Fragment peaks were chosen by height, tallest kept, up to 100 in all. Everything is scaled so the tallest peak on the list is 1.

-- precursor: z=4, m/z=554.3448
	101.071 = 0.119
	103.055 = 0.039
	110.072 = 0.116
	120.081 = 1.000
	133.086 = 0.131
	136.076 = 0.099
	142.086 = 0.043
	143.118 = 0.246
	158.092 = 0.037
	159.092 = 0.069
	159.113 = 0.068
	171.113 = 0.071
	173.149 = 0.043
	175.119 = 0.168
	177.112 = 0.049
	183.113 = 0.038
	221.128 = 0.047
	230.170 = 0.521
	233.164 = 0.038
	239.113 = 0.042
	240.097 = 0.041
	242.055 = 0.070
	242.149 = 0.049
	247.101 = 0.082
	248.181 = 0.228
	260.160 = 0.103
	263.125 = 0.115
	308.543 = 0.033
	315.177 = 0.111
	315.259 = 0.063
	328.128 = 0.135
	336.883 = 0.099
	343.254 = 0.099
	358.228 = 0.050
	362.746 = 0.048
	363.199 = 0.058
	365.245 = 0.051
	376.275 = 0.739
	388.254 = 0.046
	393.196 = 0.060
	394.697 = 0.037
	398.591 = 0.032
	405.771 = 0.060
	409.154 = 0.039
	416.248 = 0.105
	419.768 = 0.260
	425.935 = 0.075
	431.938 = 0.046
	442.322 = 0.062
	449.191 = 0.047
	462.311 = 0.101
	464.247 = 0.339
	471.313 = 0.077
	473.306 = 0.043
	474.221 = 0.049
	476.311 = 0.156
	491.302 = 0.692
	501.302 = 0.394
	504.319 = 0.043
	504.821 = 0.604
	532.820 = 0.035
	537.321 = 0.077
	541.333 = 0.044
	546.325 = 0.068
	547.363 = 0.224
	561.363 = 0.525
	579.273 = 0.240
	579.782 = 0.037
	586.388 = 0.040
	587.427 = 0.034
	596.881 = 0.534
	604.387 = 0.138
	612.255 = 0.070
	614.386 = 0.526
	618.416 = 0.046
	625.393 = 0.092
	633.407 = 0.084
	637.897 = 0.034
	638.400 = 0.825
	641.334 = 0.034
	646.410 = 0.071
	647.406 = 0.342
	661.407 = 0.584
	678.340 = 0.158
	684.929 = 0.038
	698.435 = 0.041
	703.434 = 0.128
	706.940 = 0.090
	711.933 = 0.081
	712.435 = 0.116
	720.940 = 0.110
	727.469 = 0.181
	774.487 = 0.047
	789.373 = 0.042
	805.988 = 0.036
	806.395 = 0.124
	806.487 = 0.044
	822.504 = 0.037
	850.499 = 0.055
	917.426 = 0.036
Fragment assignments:
y1 +K(tmt): 376.275
y2 +D: 491.302
y3 +L: 604.387
y4 +G: 661.407
y5 +I: 774.487
b1 +(tmt)-K(tmt): 587.427
b2²⁺ +H: 362.746
b3²⁺ +N: 419.768
b4²⁺ +I: 476.311
b5²⁺ +G: 504.821
b5³⁺: 336.883
b6²⁺ +I: 561.363
b7²⁺ +A: 596.881
b8²⁺ +T: 647.406
b8³⁺: 431.938
b9²⁺ +F: 720.940
b11²⁺ +IG: 805.988
b8-H2O²⁺: 638.400
b9-H2O²⁺: 711.933
internal-IG-CO: 143.118
internal-IG: 171.113
internal-GIA: 242.149
H immonium: 110.072
F immonium: 120.081
tag ion: 230.170
b9-H2O²⁺+i: 712.435
b11²⁺+i: 806.487
Interpretation: (tmt)-K(tmt)HNIGIATFIGLDK(tmt)
Match confidence: 99%
Modifications: a TMT 6/10/11-plex tag on the N-terminus, a TMT 6/10/11-plex tag on K1 and a TMT 6/10/11-plex tag on K14
Formula: C94[13C]12H175N22[15N]3O25
Theoretical neutral mass: 2213.3505 Da
Precursor mass error: -0.2 ppm
Bonds covered: 13 of 13
Species: Mus musculus

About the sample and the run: Derived from Mus musculus. Conditions of this sample: material: CD4+ T cell blasts; extract: streptavidin affinity purification; mixed: p110δ-AviTag vs control pull-down, unstimulated vs TCR-stimulated. Proteolysis was carried out with trypsin. Acquisition: HCD on Q Exactive Plus.